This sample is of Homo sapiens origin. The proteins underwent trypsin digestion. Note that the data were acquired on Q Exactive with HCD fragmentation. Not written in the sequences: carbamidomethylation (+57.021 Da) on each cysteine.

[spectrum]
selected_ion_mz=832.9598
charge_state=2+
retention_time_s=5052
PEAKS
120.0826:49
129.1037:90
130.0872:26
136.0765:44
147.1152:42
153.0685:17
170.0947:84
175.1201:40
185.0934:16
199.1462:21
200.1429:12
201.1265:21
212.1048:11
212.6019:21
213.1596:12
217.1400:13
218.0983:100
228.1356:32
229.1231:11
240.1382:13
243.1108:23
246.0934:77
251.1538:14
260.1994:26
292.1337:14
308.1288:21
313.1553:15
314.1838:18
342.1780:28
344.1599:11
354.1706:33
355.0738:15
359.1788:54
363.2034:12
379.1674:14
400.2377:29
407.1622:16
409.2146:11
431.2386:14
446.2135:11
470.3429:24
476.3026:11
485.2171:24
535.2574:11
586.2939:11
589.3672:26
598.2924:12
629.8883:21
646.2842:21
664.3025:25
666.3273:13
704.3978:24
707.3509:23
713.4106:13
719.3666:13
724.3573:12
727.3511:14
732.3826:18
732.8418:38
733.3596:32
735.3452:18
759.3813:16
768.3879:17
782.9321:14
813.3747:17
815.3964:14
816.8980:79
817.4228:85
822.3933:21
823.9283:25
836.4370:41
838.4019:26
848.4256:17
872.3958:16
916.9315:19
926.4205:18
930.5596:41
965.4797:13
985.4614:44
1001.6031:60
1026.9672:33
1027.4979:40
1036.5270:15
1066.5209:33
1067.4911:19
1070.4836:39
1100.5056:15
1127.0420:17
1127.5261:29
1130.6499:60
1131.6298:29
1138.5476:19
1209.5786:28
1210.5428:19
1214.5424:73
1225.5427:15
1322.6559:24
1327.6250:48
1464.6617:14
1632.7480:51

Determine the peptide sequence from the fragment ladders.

Charge 2+ and m/z 832.9598 put the neutral mass of the precursor at 1663.905 Da.

Beginning at water plus a proton (19.018), read the y ions from the C-terminus:
y1 175.1201: +156.1023 = R
y3 363.2034: +188.0833 = a gap that may be S + T (this step gives no order)
y5 589.3672: +226.1638 = a mass that would fit L/I + L/I
y6 704.3978: +115.0306 = D
y8 930.5596: +226.1618 = a mass that would fit L/I + L/I
y9 1001.6031: +71.0435 = A
y10 1130.6499: +129.0468 = E
The gap from the last y ion to the whole peptide (MH+) is 534.26, which corresponds to an open gap

Series: b; read from: N-terminus; start: a proton (1.007):
b 292.1337: +291.1264 = a gap that may be Q + Y (this step gives no order)
b 407.1622: +115.0285 = D
b 535.2574: +128.0952 = K
b 664.3025: +129.0451 = E
b 735.3452: +71.0427 = A
b 848.4256: +113.0804 = L/I

Joining the ladders at b 848.4256 and y 704.3978: 113.10 = L/I

Reading, N- to C-terminus: {291.1264}DKEALLD{226.1638}{188.0833}R (unresolved stretches are given as masses). Any L could be I.

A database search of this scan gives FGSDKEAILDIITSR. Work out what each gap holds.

291.1264 = FGS (calculated 291.122)
226.1638 = II (calculated 226.168)
188.0833 = TS (calculated 188.080)
The whole peptide comes to 1663.878 Da, against 1663.905 measured.

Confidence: 99%
Ion assignments: imm(F) (120.0826), y1 (175.1201), b3 (292.1337), y3 (363.2034), a4 (379.1674), y7-H2O++ (400.2377), b4 (407.1622), b5 (535.2574), b11-H2O++ (586.2939), y5 (589.3672), y11++ (629.8883), b6-H2O (646.2842), b6 (664.3025), y6 (704.3978), b7 (735.3452), prec-H2O++ (823.9283), b8 (848.4256), y8 (930.5596), y9 (1001.6031), y10 (1130.6499)